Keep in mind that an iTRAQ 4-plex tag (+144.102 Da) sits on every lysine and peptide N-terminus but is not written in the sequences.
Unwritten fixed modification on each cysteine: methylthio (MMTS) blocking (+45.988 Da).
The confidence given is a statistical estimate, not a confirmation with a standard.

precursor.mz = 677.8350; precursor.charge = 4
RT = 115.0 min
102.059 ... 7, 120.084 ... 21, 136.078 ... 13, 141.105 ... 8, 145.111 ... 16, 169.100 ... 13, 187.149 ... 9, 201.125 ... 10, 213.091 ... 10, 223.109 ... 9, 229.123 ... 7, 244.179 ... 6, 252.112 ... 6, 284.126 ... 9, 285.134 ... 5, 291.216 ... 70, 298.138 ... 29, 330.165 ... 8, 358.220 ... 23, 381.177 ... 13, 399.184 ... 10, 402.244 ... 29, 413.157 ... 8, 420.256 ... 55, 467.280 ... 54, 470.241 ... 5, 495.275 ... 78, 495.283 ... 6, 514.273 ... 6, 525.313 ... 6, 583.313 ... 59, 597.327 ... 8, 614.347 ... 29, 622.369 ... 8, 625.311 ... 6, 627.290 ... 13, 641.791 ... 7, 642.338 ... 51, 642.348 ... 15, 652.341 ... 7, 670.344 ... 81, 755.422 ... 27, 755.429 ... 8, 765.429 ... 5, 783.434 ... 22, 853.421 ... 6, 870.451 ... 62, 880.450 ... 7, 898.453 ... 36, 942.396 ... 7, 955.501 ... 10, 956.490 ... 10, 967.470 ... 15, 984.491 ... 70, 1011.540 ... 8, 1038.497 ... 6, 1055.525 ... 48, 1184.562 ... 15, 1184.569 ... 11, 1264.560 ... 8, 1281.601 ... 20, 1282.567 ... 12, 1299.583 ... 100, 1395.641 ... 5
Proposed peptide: VNHFLDNAEDPAETLDLSYEK (very strong, 99%)
Mods: only the fixed ones
Monoisotopic mass: 2707.3221 Da
Error: -4.1 ppm
Source protein: PspA/IM30 family protein (DN052_15695, A0A2W1KBP1)
Protein positions: 15-35
Assigned peaks:
immonium F 120.084
immonium Y 136.078
b1 244.179
int(HF) 285.134
y1 291.216
int(PAE) 298.138
int(TLD) 330.165
b2 358.220
int(PAET) 399.184
y2-H2O 402.244
y2 420.256
a3 467.280
b3 495.283
y3 583.313
a4 614.347
b4-NH3 625.311
int(PAETLD) 627.290
b10-NH3 2+ 641.791
b4 642.348
y4-H2O 652.341
y4 670.344
b5 755.429
y5-H2O 765.429
y5 783.434
b6-NH3 853.421
b6 870.451
y6-H2O 880.450
y6 898.453
b7-NH3 967.470
b7 984.491
y7 1011.540
b8-NH3 1038.497
b8 1055.525
b9 1184.569
b10-H2O 1281.601
b10-NH3 1282.567
b10 1299.583

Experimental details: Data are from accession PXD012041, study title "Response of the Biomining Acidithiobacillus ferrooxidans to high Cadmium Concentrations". The sample derives from Acidithiobacillus ferrooxidans ATCC 53993. The peptides result from digestion with trypsin. Acquisition instrument: TripleTOF 5600.